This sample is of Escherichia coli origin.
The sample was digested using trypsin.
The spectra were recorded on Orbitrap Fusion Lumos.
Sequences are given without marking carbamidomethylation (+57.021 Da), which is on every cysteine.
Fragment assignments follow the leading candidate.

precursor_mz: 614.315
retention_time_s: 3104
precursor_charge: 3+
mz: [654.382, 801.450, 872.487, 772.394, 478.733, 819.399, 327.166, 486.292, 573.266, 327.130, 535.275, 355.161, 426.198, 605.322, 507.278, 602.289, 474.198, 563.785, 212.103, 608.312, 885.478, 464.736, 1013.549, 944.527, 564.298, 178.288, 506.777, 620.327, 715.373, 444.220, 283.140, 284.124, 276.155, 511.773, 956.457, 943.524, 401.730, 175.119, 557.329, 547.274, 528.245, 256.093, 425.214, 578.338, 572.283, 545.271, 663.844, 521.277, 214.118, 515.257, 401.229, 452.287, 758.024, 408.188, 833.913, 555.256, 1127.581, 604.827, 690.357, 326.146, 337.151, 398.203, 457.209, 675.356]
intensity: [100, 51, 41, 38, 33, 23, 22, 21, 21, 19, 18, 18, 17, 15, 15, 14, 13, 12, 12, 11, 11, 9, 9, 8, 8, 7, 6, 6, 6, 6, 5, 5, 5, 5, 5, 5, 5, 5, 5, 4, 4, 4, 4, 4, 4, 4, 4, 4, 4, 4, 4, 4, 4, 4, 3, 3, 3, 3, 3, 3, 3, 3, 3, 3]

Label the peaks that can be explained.
ion	m/z
y(8)+	772.394
b(8)++	478.733
b(7)+	819.399
b(9)++	535.275
y(6)+	602.289
b(10)++	563.785
precursor-H2O+++	608.312
y(9)+	885.478
b(11)++	620.327
y(7)+	715.373
y(4)+	444.220
y(10)++	511.773
b(8)+	956.457
y(1)+	175.119
b(12)++	663.844
y(5)+	515.257
b(16)++	833.913
b(13)-H2O++	690.357

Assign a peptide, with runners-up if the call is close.
RYAEIADHLGLSAPGDR (0.99)

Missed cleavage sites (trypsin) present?
1, namely after R1.

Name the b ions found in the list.
b7, b8, b9, b10, b11, b12 and b16.

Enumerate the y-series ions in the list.
y1, y4, y5, y6, y7, y8, y9 and y10.

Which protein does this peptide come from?
Bifunctional aldehyde-alcohol dehydrogenase AdhE (adhE, P0A9Q8), residues 774 to 790.